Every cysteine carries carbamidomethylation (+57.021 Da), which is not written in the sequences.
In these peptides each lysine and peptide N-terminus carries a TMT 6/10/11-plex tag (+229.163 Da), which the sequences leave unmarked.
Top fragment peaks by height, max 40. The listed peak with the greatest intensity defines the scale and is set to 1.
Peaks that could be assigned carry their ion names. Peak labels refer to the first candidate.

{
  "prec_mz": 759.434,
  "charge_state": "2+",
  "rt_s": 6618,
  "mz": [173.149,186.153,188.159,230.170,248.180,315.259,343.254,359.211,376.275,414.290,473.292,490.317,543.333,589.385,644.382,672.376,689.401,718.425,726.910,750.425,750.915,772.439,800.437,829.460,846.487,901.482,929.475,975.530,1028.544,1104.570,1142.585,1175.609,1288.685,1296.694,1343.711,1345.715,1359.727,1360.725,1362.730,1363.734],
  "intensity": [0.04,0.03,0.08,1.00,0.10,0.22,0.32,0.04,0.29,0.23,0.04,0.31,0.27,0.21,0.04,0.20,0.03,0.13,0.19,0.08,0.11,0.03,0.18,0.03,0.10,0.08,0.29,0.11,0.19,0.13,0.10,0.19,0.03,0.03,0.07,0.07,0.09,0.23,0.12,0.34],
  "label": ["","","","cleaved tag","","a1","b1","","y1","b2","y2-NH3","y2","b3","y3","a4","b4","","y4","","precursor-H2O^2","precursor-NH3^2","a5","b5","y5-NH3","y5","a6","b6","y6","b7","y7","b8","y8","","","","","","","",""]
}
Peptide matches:
1. LAEEQEVNK (prob. 99%)
PTMs: only the fixed ones
Formula: C60[13C]8H114N14[15N]2O22
Calculated monoisotopic mass: 1516.8503 Da
Explained intensity: 77%
Bond coverage: 8 of 8
Measured neutral mass: 1516.853 Da
Order not fixed by the main ion series: none

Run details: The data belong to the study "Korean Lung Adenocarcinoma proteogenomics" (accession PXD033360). Sampled organism(s): Homo sapiens. The proteins underwent trypsin digestion. Instrument and fragmentation method: Q Exactive, HCD.